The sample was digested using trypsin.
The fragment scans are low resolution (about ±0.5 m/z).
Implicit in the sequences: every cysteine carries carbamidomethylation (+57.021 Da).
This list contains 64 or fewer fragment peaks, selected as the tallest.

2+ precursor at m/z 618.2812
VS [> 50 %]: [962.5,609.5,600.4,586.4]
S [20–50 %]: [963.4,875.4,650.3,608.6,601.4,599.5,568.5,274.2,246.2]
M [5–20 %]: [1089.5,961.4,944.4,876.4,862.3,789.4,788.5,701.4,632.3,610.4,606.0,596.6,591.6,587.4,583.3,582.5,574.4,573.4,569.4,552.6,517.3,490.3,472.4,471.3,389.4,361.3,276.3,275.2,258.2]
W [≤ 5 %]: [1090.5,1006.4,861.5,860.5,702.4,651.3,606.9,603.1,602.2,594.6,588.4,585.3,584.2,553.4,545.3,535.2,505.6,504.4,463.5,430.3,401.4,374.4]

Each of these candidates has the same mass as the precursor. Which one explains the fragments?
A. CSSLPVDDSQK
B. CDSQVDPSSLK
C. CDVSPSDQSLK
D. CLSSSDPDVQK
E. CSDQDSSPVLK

Selected: D, CLSSSDPDVQK. Ion matches (b and y): 5 for A, 2 for B, 3 for C, 14 for D and 2 for E.

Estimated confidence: very strong, 99%
Annotation: a(2) = 246.2, y(2)-NH3 = 258.2, b(2) = 274.2, y(2) = 275.2, b(3) = 361.3, y(3) = 374.4, b(4)-H2O = 430.3, y(4)-H2O = 471.3, y(4)-NH3 = 472.4, b(5)-H2O = 517.3, b(5) = 535.2, y(5) = 586.4, y(5) iso1 = 587.4, precursor-H2O++ = 609.5, b(6)-H2O = 632.3, b(6) = 650.3, b(6) iso1 = 651.3, y(6) = 701.4, y(6) iso1 = 702.4, y(7) = 788.5, y(7) iso1 = 789.4, b(8) = 862.3, y(8) = 875.4, y(8) iso1 = 876.4, b(9) = 961.4, y(9) = 962.5, y(9) iso1 = 963.4, b(10) = 1089.5, b(10) iso1 = 1090.5